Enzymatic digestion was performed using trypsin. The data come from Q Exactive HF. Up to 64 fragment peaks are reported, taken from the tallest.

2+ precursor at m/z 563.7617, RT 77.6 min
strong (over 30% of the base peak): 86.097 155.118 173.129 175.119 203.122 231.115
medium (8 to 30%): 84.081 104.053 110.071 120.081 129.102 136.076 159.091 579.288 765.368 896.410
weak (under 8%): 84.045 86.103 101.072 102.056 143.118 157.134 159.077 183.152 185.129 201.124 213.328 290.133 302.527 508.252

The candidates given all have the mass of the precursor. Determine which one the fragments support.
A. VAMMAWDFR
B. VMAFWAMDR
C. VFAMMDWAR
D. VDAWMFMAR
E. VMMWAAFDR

E, i.e. VMMWAAFDR. How many b and y ions does each candidate match? 1 for A, 3 for B, 1 for C, 1 for D and 6 for E.

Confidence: high
Matched peaks:
* 104.053 = imm M
* 120.081 = imm F
* 159.091 = imm W
* 175.119 = y1
* 203.122 = a2
* 231.115 = b2
* 508.252 = y4
* 579.288 = y5
* 765.368 = y6
* 896.410 = y7